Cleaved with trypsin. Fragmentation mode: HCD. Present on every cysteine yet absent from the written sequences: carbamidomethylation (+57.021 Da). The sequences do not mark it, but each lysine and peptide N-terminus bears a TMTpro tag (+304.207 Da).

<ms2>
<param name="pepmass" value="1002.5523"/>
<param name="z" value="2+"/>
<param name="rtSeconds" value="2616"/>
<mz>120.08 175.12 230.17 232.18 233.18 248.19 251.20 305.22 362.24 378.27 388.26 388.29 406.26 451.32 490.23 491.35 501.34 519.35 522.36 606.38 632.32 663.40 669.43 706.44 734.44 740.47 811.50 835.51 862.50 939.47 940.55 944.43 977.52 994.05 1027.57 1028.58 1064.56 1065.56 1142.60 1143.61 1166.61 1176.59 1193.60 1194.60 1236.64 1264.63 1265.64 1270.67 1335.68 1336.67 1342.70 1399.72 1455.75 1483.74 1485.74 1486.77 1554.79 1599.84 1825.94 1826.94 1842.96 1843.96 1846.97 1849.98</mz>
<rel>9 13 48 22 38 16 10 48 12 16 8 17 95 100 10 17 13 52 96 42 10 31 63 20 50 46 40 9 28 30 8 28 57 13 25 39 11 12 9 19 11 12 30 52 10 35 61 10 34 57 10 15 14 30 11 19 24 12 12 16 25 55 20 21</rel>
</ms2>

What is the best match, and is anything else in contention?
TLSGAQDSEAAFAK (99%)

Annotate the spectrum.
| m/z | ion |
|---|---|
| 120.08 | imm(F) |
| 305.22 | cleaved tag |
| 378.27 | a1 |
| 406.26 | b1 |
| 451.32 | y1 |
| 491.35 | a2 |
| 501.34 | b2-H2O |
| 519.35 | b2 |
| 522.36 | y2 |
| 606.38 | b3 |
| 663.40 | b4 |
| 669.43 | y3 |
| 706.44 | a5 |
| 734.44 | b5 |
| 740.47 | y4 |
| 811.50 | y5 |
| 862.50 | b6 |
| 940.55 | y6 |
| 977.52 | b7 |
| 1027.57 | y7 |
| 1064.56 | b8 |
| 1065.56 | b8 13C |
| 1142.60 | y8 |
| 1193.60 | b9 |
| 1236.64 | a10 |
| 1264.63 | b10 |
| 1270.67 | y9 |
| 1335.68 | b11 |
| 1485.74 | y12 |